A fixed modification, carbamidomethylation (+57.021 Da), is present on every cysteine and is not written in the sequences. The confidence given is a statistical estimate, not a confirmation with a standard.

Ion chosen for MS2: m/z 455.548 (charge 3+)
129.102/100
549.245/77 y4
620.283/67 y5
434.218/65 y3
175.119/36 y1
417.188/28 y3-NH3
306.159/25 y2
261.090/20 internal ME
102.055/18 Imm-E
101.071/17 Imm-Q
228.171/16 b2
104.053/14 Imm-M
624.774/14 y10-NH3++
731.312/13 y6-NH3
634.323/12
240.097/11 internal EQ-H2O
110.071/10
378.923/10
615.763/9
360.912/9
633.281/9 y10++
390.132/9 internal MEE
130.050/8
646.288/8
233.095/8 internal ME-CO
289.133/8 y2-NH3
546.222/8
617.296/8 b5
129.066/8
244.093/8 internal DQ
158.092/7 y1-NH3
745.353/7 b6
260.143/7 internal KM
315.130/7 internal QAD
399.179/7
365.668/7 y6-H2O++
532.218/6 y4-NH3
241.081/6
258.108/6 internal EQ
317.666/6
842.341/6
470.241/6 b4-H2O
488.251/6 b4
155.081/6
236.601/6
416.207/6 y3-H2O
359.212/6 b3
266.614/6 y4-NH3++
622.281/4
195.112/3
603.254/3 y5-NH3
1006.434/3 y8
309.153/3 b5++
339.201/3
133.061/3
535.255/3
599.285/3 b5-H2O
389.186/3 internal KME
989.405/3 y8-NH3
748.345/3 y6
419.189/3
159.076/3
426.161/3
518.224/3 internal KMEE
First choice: VKMEEQADQMR
Posterior probability: 0.99
Next best: nothing close
Modified residues: none; Calculated mass: 1363.6224 Da; Explained intensity: 70%; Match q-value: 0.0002; Order not shown by the fragments: none

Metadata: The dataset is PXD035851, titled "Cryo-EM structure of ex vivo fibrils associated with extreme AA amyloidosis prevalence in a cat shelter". Taxon: Felis catus. Conditions of this sample: strain: domestic short hair; material: kidney; health: AA amyloidosis with renal failure; setting: animal shelter. Digest: trypsin. Instrument and fragmentation method: Q Exactive, HCD.